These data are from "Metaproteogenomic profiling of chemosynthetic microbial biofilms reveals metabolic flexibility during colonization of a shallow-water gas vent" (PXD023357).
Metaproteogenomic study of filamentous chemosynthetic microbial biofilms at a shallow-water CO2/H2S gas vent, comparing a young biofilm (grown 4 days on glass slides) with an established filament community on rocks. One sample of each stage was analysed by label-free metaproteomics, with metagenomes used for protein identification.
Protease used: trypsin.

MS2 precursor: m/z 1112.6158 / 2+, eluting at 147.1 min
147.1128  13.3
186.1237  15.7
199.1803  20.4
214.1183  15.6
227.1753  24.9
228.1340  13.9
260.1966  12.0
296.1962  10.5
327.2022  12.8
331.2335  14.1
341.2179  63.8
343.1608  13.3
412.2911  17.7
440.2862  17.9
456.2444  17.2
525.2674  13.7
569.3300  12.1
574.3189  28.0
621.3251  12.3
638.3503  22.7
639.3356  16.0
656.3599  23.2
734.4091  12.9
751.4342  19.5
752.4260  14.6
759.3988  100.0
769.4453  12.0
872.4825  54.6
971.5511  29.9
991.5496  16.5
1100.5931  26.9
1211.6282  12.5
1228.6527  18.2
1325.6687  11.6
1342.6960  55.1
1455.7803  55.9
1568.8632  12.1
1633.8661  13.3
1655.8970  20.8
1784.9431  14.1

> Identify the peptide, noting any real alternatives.
ILNVESILNQEVIGQNEALK [0.99]

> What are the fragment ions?
147.1128	y1
186.1237	int. NV-CO
199.1803	a2
214.1183	int. NV
227.1753	b2
228.1340	int. LN
260.1966	y2
327.2022	int. LNV
331.2335	y3
341.2179	b3
343.1608	int. NVE
412.2911	a4
440.2862	b4
456.2444	int. LNVE
569.3300	b5
574.3189	y5
638.3503	b6-H2O
639.3356	b6-NH3
656.3599	b6
751.4342	b7-H2O
759.3988	y7
769.4453	b7
872.4825	y8
971.5511	y9
1100.5931	y10
1211.6282	y11-NH3
1228.6527	y11
1325.6687	y12-NH3
1342.6960	y12
1455.7803	y13
1568.8632	y14
1633.8661	b15-NH3
1655.8970	y15
1784.9431	y16

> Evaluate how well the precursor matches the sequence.
Calculated m/z 1112.6128 implies an error of +2.7 ppm.

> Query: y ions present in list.
y1, y2, y3, y5, y7, y8, y9, y10, y11, y12, y13, y14, y15 and y16.

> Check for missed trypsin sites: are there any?
No missed sites.

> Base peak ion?
m/z 759.3988 corresponds to y7, i.e. the last 7 residues (GQNEALK), charge 1+.